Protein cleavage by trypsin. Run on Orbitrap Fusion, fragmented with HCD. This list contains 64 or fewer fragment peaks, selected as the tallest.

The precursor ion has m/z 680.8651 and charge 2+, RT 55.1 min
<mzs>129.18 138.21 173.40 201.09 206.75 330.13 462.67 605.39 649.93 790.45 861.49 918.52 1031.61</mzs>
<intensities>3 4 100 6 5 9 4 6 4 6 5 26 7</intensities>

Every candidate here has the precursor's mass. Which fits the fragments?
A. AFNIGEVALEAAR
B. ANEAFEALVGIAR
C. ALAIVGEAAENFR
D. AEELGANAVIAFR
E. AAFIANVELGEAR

Chosen: D (AEELGANAVIAFR).

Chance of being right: 99%
Explained peaks: 201.09 (b2); 330.13 (b3); 605.39 (y5); 790.45 (y7); 861.49 (y8); 918.52 (y9); 1031.61 (y10)